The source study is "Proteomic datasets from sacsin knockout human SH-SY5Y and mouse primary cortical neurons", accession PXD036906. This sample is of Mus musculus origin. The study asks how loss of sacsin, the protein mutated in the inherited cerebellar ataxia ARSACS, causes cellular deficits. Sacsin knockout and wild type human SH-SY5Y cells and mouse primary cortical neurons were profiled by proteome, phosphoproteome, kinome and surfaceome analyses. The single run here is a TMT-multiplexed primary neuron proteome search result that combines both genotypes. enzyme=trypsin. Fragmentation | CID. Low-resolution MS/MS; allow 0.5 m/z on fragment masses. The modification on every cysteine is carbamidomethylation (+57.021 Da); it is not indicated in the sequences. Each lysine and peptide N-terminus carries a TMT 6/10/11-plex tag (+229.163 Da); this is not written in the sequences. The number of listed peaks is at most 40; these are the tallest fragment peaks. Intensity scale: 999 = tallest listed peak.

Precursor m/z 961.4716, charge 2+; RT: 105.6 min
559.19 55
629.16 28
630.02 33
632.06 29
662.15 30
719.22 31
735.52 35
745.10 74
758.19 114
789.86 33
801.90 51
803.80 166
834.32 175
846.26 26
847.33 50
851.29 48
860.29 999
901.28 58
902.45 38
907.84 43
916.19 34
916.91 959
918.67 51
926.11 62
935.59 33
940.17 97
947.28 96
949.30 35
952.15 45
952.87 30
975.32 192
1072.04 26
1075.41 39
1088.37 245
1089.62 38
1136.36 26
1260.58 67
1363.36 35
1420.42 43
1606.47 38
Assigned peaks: {"b3": 559.19, "y5": 662.15, "b4": 719.22, "y7": 834.32, "b5": 847.33, "y8": 947.28, "b7": 975.32, "y10": 1075.41, "b8": 1088.37, "b10": 1260.58, "y12": 1363.36, "b11": 1420.42, "b12": 1606.47}
Assignment: TDICQGALGDCWLLA (0.99)
Matched intensity: 25%
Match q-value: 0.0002
Observed mass: 1920.929 Da
Specificity: one end was not made by the enzyme
Order taken from the database: T1-I3, G6-A7, G9-D10, L13-A15